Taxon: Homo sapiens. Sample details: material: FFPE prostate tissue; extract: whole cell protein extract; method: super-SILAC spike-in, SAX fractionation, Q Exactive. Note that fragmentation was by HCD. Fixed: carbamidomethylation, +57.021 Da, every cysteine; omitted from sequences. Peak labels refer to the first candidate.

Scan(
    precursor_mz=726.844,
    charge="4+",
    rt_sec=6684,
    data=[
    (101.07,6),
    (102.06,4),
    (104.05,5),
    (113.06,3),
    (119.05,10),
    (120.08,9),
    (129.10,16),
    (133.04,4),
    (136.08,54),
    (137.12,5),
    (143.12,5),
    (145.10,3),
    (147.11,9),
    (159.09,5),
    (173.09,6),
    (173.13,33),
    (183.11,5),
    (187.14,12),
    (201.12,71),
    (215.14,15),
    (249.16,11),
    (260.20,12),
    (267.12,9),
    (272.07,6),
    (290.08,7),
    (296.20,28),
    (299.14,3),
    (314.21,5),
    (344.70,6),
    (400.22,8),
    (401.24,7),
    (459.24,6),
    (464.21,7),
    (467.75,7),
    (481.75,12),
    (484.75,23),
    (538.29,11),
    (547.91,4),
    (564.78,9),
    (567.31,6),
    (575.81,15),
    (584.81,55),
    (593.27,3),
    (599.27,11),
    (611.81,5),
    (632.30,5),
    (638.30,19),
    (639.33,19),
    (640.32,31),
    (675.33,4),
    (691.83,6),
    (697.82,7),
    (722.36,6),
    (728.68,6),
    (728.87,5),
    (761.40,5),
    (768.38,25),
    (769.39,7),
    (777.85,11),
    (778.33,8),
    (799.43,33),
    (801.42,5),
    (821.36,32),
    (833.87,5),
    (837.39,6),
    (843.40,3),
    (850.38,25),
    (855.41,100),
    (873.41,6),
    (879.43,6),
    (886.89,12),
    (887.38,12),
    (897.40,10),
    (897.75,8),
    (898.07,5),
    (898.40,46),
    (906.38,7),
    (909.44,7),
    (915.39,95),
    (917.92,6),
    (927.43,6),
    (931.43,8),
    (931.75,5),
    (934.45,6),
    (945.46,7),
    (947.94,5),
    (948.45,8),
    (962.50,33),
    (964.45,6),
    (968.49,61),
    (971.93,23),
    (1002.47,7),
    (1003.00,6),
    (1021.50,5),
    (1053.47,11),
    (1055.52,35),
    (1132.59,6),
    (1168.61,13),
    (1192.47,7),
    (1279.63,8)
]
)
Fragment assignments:
- y4, 638.30
- y6, 850.38
- y9++, 611.81
- y10, 1279.63
- y10++, 640.32
- y11++, 697.82
- y12++, 777.85
- y13++, 821.36
- y13+++, 547.91
- y14++, 886.89
- y15++, 915.39
- y16++, 971.93
- y17++, 1053.47
- y22+++, 897.40
- b2, 215.14
- b7, 799.43
- b7++, 400.22
- b8, 962.50
- b8++, 481.75
- b9++, 538.29
- b10, 1132.59
- y15-H2O++, 906.38
- b8-NH3, 945.46
- a2, 187.14
- internal PFKPDH, 722.36
- immonium Q, 101.07
- immonium E, 102.06
- immonium M, 104.05
- immonium F, 120.08
- immonium C(cam), 133.04
- immonium Y, 136.08
Candidate peptides: {"LTEKQAQYLGMSCDGPFKPDHYRY": "secure, 99%"}
Modifications: only the fixed ones
Calculated monoisotopic mass: 2903.3371 Da
Share of listed intensity explained: 37%
Measured neutral mass: 2903.347 Da
Residues the ladder does not order: L1-T2, E3-Q7, P16-K18, P19-D20, H21-Y24